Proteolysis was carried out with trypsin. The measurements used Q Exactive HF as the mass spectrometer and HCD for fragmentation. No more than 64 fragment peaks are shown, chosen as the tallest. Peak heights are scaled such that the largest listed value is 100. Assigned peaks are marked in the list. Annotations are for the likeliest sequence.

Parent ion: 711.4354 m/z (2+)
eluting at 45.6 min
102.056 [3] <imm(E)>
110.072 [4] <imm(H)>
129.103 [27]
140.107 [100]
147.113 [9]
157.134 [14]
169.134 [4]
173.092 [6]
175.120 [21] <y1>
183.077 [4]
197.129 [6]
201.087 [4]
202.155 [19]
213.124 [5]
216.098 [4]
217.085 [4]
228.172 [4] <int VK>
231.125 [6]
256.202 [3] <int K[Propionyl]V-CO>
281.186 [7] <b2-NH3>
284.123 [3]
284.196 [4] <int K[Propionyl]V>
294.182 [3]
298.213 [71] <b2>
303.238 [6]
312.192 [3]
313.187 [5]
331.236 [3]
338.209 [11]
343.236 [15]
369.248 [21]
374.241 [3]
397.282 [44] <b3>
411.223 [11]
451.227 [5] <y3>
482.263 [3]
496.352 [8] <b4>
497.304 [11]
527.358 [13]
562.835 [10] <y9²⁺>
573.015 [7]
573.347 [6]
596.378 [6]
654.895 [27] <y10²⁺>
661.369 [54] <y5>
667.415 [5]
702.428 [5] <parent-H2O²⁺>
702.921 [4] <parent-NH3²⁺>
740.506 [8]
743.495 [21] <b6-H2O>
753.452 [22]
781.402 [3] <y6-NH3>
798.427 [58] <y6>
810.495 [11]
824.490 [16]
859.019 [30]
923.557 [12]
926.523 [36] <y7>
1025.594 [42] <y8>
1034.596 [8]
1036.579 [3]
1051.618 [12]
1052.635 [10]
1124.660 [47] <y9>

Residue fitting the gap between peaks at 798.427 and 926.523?
The residue mass of lysine (K) is 128.095, which matches the gap of 128.096.

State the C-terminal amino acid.
Arginine, R.

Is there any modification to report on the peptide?
Yes, this peptide has propionylation on K2.

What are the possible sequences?
IK[Propionyl]VVKHPIFER
Posterior probability: 90%